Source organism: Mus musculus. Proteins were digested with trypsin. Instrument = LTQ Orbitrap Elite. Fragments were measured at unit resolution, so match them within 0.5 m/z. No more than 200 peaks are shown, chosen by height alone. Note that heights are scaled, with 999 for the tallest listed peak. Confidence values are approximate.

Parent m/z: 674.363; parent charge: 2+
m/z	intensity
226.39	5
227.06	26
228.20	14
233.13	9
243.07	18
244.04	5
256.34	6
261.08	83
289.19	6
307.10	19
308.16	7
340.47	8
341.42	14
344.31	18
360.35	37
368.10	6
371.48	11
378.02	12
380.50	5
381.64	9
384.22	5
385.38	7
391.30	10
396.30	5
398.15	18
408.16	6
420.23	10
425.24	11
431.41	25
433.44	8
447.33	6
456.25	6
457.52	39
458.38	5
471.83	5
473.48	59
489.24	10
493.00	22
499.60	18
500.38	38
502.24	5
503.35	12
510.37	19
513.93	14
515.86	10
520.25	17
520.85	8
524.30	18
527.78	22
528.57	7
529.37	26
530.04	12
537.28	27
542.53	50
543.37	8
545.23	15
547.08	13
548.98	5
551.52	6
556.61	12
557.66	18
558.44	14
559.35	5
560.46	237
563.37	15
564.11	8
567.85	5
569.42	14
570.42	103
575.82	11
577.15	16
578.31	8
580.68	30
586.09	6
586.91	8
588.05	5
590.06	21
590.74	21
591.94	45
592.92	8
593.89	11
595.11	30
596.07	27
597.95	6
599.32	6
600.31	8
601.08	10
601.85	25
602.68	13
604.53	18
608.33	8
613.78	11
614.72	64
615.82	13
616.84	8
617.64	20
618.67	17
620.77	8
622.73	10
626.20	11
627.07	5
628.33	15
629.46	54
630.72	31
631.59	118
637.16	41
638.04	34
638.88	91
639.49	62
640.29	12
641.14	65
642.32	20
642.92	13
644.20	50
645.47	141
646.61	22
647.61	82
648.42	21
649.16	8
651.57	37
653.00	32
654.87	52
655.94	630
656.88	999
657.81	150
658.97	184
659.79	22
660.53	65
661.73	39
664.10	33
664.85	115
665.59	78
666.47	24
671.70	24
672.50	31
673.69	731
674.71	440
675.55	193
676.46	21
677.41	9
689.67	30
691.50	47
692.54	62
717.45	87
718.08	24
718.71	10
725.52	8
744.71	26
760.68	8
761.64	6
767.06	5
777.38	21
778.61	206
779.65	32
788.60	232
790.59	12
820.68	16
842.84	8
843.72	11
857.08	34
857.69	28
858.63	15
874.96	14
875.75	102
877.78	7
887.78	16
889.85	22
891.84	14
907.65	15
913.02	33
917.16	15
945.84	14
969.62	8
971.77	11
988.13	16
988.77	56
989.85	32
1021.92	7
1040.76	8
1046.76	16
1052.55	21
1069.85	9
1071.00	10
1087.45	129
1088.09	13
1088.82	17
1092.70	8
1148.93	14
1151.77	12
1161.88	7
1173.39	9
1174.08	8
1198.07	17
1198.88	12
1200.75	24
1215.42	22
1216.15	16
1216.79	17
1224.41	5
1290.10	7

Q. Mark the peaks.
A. y2 (261.08), y3 (360.35), y4 (473.48), y5 (560.46), y6 (631.59), y7 (778.61), b4 (457.52), b5 (570.42), b6 (717.45), b7 (788.60), b8 (875.75), b10 (1087.45), b8-H2O (857.69), b4+i (458.38), y7+i (779.65), b8-H2O+i (858.63)

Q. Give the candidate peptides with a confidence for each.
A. ILDDIFASLVQN 0.99

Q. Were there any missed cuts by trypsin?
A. None.

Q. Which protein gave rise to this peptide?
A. Lysine-specific demethylase 3A (Kdm3a, Q6PCM1), residues 906 to 917.